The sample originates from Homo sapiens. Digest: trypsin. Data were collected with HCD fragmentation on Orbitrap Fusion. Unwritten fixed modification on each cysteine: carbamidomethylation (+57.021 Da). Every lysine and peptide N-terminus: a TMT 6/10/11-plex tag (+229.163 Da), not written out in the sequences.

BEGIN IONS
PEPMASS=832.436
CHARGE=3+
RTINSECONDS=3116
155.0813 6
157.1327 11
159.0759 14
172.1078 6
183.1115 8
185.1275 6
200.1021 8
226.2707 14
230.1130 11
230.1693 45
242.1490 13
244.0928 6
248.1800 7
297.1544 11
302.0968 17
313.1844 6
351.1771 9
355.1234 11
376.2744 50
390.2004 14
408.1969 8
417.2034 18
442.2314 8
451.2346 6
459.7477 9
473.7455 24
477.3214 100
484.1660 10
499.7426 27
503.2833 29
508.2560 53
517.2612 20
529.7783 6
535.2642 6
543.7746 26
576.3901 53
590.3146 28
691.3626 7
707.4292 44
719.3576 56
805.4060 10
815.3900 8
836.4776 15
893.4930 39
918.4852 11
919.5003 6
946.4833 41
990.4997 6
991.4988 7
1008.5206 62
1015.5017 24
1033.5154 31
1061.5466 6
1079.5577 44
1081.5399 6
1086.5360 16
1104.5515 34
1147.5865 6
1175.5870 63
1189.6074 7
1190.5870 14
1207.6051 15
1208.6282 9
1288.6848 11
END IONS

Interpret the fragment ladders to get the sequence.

Neutral mass 2494.286 Da (precursor m/z 832.436, 3+).

y ladder, starting at 19.018 for water plus a proton, read from the C-terminus:
y1 376.2744: +357.2566 = K(+229.16)
y2 477.3214: +101.0470 = T
y3 576.3901: +99.0687 = V
y4 707.4292: +131.0391 = M
y5 836.4776: +129.0484 = E
y6 893.4930: +57.0154 = G
y7 1008.5206: +115.0276 = a mass that would fit D
y8 1079.5577: +71.0371 = A
y9 1207.6051: +128.0474 = Q
The gap from the last y ion to the whole peptide (MH+) is 1287.69, which corresponds to an unread stretch

Start at 1.007 (a proton) and follow the b series from the N-terminus:
b1 390.2004: +389.1931 = C(+57.02) with the terminal +229.16
b2 503.2833: +113.0829 = L/I
b3 590.3146: +87.0313 = S
b4 719.3576: +129.0430 = E
b6 946.4833: +227.1257 = a gap that fits A + R, or L/I + N, or Q + V (order open)
b7 1033.5154: +87.0321 = S
b8 1104.5515: +71.0361 = A
b9 1175.5870: +71.0355 = A

The complement of y 1207.6051 lies 113.11 from b 1175.5870: L/I

That gives CLSE[227.1257]SAALQA[115.0276]GEMVTK; these steps do not settle the rest. Leu and Ile weigh the same, so both are written L.

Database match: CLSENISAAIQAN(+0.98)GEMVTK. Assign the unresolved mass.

NI accounts for the 227.1257 gap (calc. 227.127).
N(+0.98) accounts for the 115.0276 gap (calc. 115.027).
Its calculated mass is 2494.281 Da, and the precursor gives 2494.286.

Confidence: 0.99
Ions assigned: 157.1327 [internal AI-28], 159.0759 [internal SA], 172.1078 [internal QA-28], 185.1275 [internal AI], 200.1021 [internal QA], 230.1130 [internal SAA], 230.1693 [cleaved tag], 242.1490 [internal IQ], 244.0928 [internal EN], 302.0968 [internal N(+0.98)GE], 313.1844 [internal AIQ], 376.2744 [y1], 390.2004 [b1], 477.3214 [y2], 503.2833 [b2], 576.3901 [y3], 590.3146 [b3], 691.3626 [a4], 707.4292 [y4], 719.3576 [b4], 815.3900 [b5-18], 836.4776 [y5], 893.4930 [y6], 918.4852 [a6], 946.4833 [b6], 991.4988 [y7-17], 1008.5206 [y7], 1015.5017 [b7-18], 1033.5154 [b7], 1061.5466 [y8-18], 1079.5577 [y8], 1086.5360 [b8-18], 1104.5515 [b8], 1147.5865 [a9], 1175.5870 [b9], 1189.6074 [y9-18], 1190.5870 [y9-17], 1207.6051 [y9]